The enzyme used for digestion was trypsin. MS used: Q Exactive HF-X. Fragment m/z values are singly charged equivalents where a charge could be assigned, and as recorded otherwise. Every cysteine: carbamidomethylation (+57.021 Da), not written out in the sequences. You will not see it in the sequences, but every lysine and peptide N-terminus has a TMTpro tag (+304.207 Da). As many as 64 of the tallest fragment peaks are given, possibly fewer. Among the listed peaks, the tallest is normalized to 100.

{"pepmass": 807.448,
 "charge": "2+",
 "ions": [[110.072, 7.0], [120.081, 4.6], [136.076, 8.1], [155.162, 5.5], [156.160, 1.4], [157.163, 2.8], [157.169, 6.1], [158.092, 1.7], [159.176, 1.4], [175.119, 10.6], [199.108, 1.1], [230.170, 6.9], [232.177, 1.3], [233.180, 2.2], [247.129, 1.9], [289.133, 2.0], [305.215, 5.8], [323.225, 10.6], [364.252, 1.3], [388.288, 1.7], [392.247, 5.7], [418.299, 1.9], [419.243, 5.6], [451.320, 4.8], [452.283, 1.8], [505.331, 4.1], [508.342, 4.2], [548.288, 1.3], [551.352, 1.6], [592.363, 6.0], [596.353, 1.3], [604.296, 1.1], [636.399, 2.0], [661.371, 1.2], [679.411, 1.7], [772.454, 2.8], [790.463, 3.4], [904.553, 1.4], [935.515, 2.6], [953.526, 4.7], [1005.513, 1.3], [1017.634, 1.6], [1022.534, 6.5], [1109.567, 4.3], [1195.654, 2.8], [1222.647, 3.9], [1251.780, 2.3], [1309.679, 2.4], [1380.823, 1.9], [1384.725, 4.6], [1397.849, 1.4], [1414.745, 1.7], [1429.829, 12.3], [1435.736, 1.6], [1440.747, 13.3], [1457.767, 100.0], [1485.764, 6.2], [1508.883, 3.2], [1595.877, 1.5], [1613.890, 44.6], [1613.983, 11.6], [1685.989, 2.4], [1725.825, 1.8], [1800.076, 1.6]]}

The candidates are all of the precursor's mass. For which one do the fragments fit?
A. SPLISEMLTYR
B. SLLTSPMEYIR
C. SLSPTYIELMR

C fits best. Matches (b and y ions) = 3 for A, 5 for B and 13 for C.

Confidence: almost certain
Labelled peaks: 175.119 [y1], 419.243 [y3], 548.288 [y4], 661.371 [y5], 1022.534 [y8], 1109.567 [y9], 1222.647 [y10], 392.247 [b1], 505.331 [b2], 592.363 [b3], 790.463 [b5], 953.526 [b6], 1195.654 [b8], 158.092 [y1-NH3], 289.133 [y2-NH3], 1005.513 [y8-NH3], 772.454 [b5-H2O], 935.515 [b6-H2O], 364.252 [a1], 1613.890 [p], 604.296 [int. PTYIE], 136.076 [immonium Y], 305.215 [cleaved tag]